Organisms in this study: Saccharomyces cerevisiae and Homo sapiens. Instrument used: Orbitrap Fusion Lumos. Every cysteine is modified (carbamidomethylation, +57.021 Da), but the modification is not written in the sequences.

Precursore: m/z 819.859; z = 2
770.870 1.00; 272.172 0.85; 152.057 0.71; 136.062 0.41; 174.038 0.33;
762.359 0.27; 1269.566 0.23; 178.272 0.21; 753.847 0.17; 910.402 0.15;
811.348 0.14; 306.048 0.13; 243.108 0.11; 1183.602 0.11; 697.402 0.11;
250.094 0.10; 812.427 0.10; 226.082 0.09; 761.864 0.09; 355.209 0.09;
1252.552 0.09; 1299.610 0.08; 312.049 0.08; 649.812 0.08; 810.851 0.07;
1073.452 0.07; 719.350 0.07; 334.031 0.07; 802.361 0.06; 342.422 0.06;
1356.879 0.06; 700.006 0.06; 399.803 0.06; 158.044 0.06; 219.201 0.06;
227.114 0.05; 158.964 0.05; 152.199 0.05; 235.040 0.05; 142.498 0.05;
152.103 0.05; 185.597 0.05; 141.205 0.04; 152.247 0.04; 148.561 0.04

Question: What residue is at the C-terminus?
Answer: Arginine (R).

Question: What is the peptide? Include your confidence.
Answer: NQDENKDTQLT[Phospho]PR
Estimated confidence: 99%
Other possibilities: -

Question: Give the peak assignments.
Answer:
| m/z | ion |
|---|---|
| 272.172 | y2 |
| 910.402 | y7 |
| 243.108 | b2 |
| 1073.452 | b9 |
| 355.209 | y3-H3PO4 |
| 697.402 | y6-H3PO4 |
| 812.427 | y7-H3PO4 |
| 1183.602 | y10-H3PO4 |
| 649.812 | y11-H3PO4++ |
| 753.847 | y12-H2O++ |
| 226.082 | b2-NH3 |
| 1269.566 | b11-H3PO4 |
| 770.870 | p-H3PO4++ |
| 810.851 | p-H2O++ |
| 811.348 | p-NH3++ |

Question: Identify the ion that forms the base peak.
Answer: You are looking at p-H3PO4++ at m/z 770.870, which corresponds to the whole peptide after loss of phosphoric acid.